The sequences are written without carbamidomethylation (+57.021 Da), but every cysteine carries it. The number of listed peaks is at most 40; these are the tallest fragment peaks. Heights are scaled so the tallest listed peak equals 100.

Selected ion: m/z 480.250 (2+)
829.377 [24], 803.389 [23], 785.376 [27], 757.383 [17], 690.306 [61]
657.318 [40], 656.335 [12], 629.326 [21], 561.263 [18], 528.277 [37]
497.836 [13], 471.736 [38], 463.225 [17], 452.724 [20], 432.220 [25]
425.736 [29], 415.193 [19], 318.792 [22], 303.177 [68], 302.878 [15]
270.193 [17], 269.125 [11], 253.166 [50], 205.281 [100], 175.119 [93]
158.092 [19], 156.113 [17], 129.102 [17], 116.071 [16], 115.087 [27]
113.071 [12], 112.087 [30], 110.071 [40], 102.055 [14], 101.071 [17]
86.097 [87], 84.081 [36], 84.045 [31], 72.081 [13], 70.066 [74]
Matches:
  RLEEEQR - 0.70
  RELEEQR - 0.20
  RELEQER - 0.05
The fragments do not clearly separate these candidates.
Explained peaks for the leading candidate: 84.05 -> Imm-E-H2O | 86.10 -> Imm-L/I | 101.07 -> Imm-Q | 102.06 -> Imm-E | 112.09 -> Imm-R-NH3 | 158.09 -> y1-NH3 | 175.12 -> y1 | 253.17 -> b2-NH3 | 270.19 -> b2 | 303.18 -> y2 | 415.19 -> y3-NH3 | 432.22 -> y3 | 471.74 -> precursor-NH3^2+ | 528.28 -> b4 | 561.26 -> y4 | 629.33 -> a5 | 657.32 -> b5 | 690.31 -> y5 | 757.38 -> a6 | 785.38 -> b6 | 803.39 -> y6

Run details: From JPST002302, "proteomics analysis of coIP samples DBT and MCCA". Taxon: Mus musculus. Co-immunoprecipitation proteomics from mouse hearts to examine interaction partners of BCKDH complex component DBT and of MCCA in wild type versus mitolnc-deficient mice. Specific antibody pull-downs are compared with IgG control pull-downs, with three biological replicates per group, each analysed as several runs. Sample details: treatment: IgG control pull-down. The peptides come from proteins digested with trypsin. The instrument in this experiment was Q Exactive; ions were fragmented by HCD.